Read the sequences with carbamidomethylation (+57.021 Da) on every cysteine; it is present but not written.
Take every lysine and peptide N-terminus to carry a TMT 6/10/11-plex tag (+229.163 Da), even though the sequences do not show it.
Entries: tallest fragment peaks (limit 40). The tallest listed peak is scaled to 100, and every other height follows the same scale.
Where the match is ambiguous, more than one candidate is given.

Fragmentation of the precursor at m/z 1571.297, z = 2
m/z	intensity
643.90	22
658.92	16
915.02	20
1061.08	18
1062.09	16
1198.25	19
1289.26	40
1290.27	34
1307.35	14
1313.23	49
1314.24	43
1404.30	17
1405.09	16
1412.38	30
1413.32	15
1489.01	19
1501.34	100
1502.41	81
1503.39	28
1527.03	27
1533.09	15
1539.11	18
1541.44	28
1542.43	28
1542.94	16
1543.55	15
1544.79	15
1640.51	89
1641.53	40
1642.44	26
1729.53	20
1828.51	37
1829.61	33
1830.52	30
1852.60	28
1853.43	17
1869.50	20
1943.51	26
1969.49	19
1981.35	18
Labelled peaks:
658.92: y4
1061.08: y7
1289.26: y9
1404.30: y10
1501.34: y11
1729.53: y13
1828.51: y14
1943.51: y15
1307.35: y22 2+
643.90: b4
1198.25: b10
1313.23: b11
1412.38: b12
1541.44: b13
1640.51: b14
1852.60: b16
915.02: b7 or y14 2+
1290.27: y9 iso1
1314.24: b11 iso1
1413.32: b12 iso1
1502.41: y11 iso1
1542.43: b13 iso1
1641.53: b14 iso1
1829.61: y14 iso1
1853.43: b16 iso1
Proposed peptide: LEGDLTGPSVDVEVPDVELECPDAK (confidence 99%)
Calculated monoisotopic mass: 3140.5841 Da; Share of listed intensity explained: 75%; Cleavages seen: 11 of 24; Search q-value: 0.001; Observed mass: 3140.579 Da; Order not shown by the fragments: L1-G3, L5-V10, V17-E18, L19-C21, P22-K25

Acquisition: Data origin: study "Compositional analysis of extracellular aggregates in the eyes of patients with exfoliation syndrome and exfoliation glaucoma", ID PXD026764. The sample is from Homo sapiens. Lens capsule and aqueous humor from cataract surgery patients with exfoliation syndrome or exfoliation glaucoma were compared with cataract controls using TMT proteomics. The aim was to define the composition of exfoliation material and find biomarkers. Peptides were produced with trypsin as the protease. Acquisition details: instrument Orbitrap Fusion, fragmentation CID. Expect fragment mass errors of up to 0.5 m/z.